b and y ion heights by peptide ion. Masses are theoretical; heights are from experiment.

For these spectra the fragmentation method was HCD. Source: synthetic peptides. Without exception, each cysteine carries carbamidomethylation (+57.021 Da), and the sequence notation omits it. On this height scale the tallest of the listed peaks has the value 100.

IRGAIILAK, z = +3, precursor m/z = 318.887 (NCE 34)
- 147.113 (62.0) (y1)
- 164.111 (1.0) (b3++)
- 166.121 (1.0) (y3++)
- 199.629 (1.0) (b4++)
- 218.150 (76.0) (y2)
- 222.663 (1.0) (y4++)
- 270.192 (10.0) (b2)
- 327.214 (17.0) (b3)
- 331.234 (44.0) (y3)
- 398.251 (100.0) (b4)
- 444.318 (13.0) (y4)
- 511.335 (70.0) (b5)
- 624.419 (7.0) (b6)

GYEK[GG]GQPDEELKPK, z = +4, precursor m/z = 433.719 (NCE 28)
- 147.113 (3.0) (y1)
- 221.092 (16.0) (b2)
- 243.176 (2.0) (y4++)
- 244.166 (20.0) (y2)
- 296.640 (2.0) (b4++)
- 319.175 (14.0) (y8+++)
- 325.151 (1.0) (b5++)
- 350.135 (3.0) (b3)
- 372.261 (6.0) (y3)
- 429.732 (3.0) (y7++)
- 461.581 (3.0) (y11+++)
- 478.258 (100.0) (y8++)
- 485.345 (8.0) (y4)
- 504.595 (3.0) (y12+++)
- 570.798 (2.0) (y10++)
- 592.273 (5.0) (b4)
- 614.387 (7.0) (y5)
- 649.294 (2.0) (b5)
- 743.430 (10.0) (y6)
- 777.353 (1.0) (b6)
- 858.457 (10.0) (y7)
- 955.509 (5.0) (y8)

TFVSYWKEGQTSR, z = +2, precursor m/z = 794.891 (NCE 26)
- 249.123 (100.0) (b2)
- 348.192 (33.3) (b3)
- 435.224 (16.7) (b4)
- 548.279 (50.0) (y5)
- 621.299 (66.7) (y10++)
- 670.833 (83.3) (y11++)
- 677.321 (83.3) (y6)
- 805.416 (83.3) (y7)
- 991.496 (100.0) (y8)
- 1154.559 (33.3) (y9)
- 1241.591 (66.7) (y10)
- 1340.659 (16.7) (y11)

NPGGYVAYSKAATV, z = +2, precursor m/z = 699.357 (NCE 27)
- 118.086 (6.0) (y1)
- 212.103 (47.0) (b2)
- 219.134 (45.0) (y2)
- 269.124 (12.0) (b3)
- 290.171 (3.0) (y3)
- 326.146 (24.0) (b4)
- 361.208 (1.0) (y4)
- 489.209 (35.0) (b5)
- 489.303 (14.0) (y5)
- 519.256 (2.0) (b10++)
- 554.775 (9.0) (b11++)
- 576.335 (31.0) (y6)
- 588.278 (33.0) (b6)
- 590.293 (14.0) (b12++)
- 640.817 (17.0) (b13++)
- 642.335 (100.0) (y13++)
- 659.315 (22.0) (b7)
- 739.398 (45.0) (y7)
- 810.436 (77.0) (y8)
- 822.378 (12.0) (b8)
- 909.504 (39.0) (y9)
- 1037.505 (3.0) (b10)
- 1072.567 (16.0) (y10)
- 1108.542 (7.0) (b11)
- 1129.589 (21.0) (y11)
- 1179.579 (18.0) (b12)
- 1186.610 (18.0) (y12)
- 1280.627 (1.0) (b13)

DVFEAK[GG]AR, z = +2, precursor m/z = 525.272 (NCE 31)
- 175.119 (7.0) (y1)
- 215.103 (33.0) (b2)
- 246.156 (9.0) (y2)
- 280.169 (2.0) (y4++)
- 344.690 (1.0) (y5++)
- 362.171 (8.0) (b3)
- 418.225 (23.0) (y6++)
- 488.294 (22.0) (y3)
- 491.214 (3.0) (b4)
- 559.331 (85.0) (y4)
- 688.374 (79.0) (y5)
- 835.442 (100.0) (y6)

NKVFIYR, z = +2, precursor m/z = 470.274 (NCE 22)
- 175.119 (4.0) (y1)
- 243.145 (34.0) (b2)
- 338.182 (4.0) (y2)
- 342.214 (37.0) (b3)
- 413.253 (15.0) (y6++)
- 451.266 (8.0) (y3)
- 489.282 (4.0) (b4)
- 598.335 (92.0) (y4)
- 697.403 (100.0) (y5)

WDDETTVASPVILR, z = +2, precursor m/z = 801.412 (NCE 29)
- 175.119 (8.0) (y1)
- 288.203 (5.0) (y2)
- 302.114 (9.0) (b2)
- 401.287 (3.0) (y3)
- 417.140 (11.0) (b3)
- 546.183 (7.0) (b4)
- 597.408 (24.0) (y5)
- 647.231 (3.0) (b5)
- 684.440 (41.0) (y6)
- 748.278 (2.0) (b6)
- 755.477 (100.0) (y7)
- 847.347 (2.0) (b7)
- 854.546 (44.0) (y8)
- 955.594 (50.0) (y9)
- 1056.641 (38.0) (y10)
- 1185.684 (9.0) (y11)
- 1300.711 (20.0) (y12)
- 1415.738 (12.0) (y13)